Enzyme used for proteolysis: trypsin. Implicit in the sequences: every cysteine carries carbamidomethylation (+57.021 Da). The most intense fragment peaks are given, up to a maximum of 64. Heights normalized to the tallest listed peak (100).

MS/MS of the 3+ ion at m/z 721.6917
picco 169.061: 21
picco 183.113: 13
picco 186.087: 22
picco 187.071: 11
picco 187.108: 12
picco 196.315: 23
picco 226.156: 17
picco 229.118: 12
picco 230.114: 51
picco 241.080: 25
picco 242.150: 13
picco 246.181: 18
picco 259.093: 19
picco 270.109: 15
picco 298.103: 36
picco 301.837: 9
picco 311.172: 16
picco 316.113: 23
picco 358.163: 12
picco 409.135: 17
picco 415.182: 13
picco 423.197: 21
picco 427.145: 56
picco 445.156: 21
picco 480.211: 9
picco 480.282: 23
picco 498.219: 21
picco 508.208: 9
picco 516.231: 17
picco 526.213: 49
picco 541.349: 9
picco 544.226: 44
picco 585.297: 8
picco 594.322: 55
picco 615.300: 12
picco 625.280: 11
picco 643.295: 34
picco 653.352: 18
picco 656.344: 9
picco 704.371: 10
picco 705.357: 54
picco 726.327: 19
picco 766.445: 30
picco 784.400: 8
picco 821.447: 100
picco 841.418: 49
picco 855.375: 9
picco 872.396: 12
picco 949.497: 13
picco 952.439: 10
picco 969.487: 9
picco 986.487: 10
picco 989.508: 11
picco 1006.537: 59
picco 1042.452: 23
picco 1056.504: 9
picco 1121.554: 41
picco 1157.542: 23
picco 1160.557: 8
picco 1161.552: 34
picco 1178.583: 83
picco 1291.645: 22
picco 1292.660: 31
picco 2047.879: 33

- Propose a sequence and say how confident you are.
  EGEEVVTQIGDGQVQNSFVK
Match confidence: 99%
Next best: none found

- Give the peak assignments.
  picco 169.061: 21 [b2-H2O]
picco 183.113: 13 [n/a]
picco 186.087: 22 [internal-GQ]
picco 187.071: 11 [b2]
picco 187.108: 12 [n/a]
picco 196.315: 23 [n/a]
picco 226.156: 17 [n/a]
picco 229.118: 12 [internal-EV]
picco 230.114: 51 [internal-TQ]
picco 241.080: 25 [internal-EE-H2O]
picco 242.150: 13 [internal-QI]
picco 246.181: 18 [y2]
picco 259.093: 19 [internal-EE]
picco 270.109: 15 [n/a]
picco 298.103: 36 [b3-H2O]
picco 301.837: 9 [n/a]
picco 311.172: 16 [n/a]
picco 316.113: 23 [b3]
picco 358.163: 12 [internal-EEV]
picco 409.135: 17 [n/a]
picco 415.182: 13 [internal-GEEV]
picco 423.197: 21 [n/a]
picco 427.145: 56 [b4-H2O]
picco 445.156: 21 [b4]
picco 480.211: 9 [n/a]
picco 480.282: 23 [y4]
picco 498.219: 21 [n/a]
picco 508.208: 9 [n/a]
picco 516.231: 17 [a5]
picco 526.213: 49 [b5-H2O]
picco 541.349: 9 [n/a]
picco 544.226: 44 [b5]
picco 585.297: 8 [n/a]
picco 594.322: 55 [y5]
picco 615.300: 12 [a6]
picco 625.280: 11 [b6-H2O]
picco 643.295: 34 [b6]
picco 653.352: 18 [n/a]
picco 656.344: 9 [n/a]
picco 704.371: 10 [y6-H2O]
picco 705.357: 54 [y6-NH3]
picco 726.327: 19 [b7-H2O]
picco 766.445: 30 [n/a]
picco 784.400: 8 [n/a]
picco 821.447: 100 [y7]
picco 841.418: 49 [n/a]
picco 855.375: 9 [b8-NH3]
picco 872.396: 12 [b8]
picco 949.497: 13 [y8]
picco 952.439: 10 [n/a]
picco 969.487: 9 [n/a]
picco 986.487: 10 [n/a]
picco 989.508: 11 [y9-NH3]
picco 1006.537: 59 [y9]
picco 1042.452: 23 [n/a]
picco 1056.504: 9 [n/a]
picco 1121.554: 41 [y10]
picco 1157.542: 23 [b11]
picco 1160.557: 8 [y11-H2O]
picco 1161.552: 34 [y11-NH3]
picco 1178.583: 83 [y11]
picco 1291.645: 22 [y12]
picco 1292.660: 31 [y12 M+1]
picco 2047.879: 33 [n/a]
Probable co-eluting peptide: DQKAPIILQTSQGGAAYFAGK (3+), giving b7 766.45, y8 784.40, y9 841.42, y11 1056.50